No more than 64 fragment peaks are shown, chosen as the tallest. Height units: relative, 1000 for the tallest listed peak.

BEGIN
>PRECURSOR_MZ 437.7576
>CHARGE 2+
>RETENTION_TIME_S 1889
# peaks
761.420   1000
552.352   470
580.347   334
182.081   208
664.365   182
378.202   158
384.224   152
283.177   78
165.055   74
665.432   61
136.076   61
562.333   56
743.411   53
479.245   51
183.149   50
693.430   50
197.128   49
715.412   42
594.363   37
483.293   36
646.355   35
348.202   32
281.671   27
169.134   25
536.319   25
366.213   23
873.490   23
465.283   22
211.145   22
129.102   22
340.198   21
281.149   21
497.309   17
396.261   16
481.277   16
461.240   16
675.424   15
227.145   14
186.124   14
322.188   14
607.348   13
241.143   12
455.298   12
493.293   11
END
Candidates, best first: {"LPGKTPVY": "very high"}
Mods: none
Formula: C42H67N9O11
Calculated mass: 873.4960 Da
Mass error: +5.3 ppm
Bond coverage: 7 of 7
Precursor neutral mass: 873.501 Da
Order not fixed by the main ion series: none
Fragment annotation: y1 182.081, y2 281.149, y3 378.202, y4 479.245, y5 607.348, y6 664.365, y7 761.420, b2 211.145, b4 396.261, b5 497.309, b6 594.363, b7 693.430, y4-H2O 461.240, y6-H2O 646.355, y7-H2O 743.411, b7-H2O 675.424, a2 183.149, a7 665.432, int(PV-CO) 169.134, int(GK) 186.124, int(PV) 197.128, int(PGK) 283.177, int(PGKT) 384.224, int(PGKTP) 481.277, int(PGKTPV) 580.347, imm Y 136.076

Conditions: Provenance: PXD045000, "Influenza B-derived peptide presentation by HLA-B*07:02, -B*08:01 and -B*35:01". This one is from Homo sapiens. Sample details: strain: C1R.B*35:01; material: B-lymphoblastoid cells; genotype: transfected with HLA-B*35:01; treatment: uninfected; extract: HLA class I peptides immunopurified with W6/32 antibody; fraction: pool 2. Enzyme field: none; sample not digested. Mass spectrometer used: Q Exactive.